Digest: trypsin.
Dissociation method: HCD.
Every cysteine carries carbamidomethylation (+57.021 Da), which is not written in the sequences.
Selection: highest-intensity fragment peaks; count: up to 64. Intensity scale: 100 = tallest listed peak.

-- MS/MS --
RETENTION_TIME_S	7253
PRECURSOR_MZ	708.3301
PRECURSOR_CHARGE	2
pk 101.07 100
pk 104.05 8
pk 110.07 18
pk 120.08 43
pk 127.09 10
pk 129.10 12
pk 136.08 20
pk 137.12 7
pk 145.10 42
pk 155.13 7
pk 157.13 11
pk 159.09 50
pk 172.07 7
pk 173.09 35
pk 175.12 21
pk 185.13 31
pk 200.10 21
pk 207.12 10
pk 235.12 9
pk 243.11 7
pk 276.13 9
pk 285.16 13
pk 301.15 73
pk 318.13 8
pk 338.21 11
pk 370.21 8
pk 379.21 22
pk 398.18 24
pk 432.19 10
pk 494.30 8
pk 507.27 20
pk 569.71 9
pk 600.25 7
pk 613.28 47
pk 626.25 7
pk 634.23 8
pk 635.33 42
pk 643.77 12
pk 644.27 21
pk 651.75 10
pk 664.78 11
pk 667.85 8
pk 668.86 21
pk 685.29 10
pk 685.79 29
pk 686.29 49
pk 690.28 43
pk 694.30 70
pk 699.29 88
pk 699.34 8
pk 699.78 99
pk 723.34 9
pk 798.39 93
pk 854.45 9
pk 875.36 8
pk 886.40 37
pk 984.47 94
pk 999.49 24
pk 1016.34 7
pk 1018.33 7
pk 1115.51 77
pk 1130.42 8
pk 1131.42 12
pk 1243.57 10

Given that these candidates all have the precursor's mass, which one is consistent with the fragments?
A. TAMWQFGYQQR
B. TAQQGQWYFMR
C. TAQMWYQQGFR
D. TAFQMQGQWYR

Option C. Ion matches (b and y): 4 for A, 5 for B, 11 for C and 3 for D.

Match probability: 0.99
What each peak is: imm Q = 101.07, y7 = 984.47, y6 = 798.39, y8 = 1115.51, b3 = 301.15, imm W = 159.09, imm F = 120.08, y5 = 635.33, a2 = 145.10, b2 = 173.09, y3 = 379.21, y1 = 175.12, y4 = 507.27, imm Y = 136.08, y9 = 1243.57, b4 = 432.19, imm M = 104.05, b5-H2O = 600.25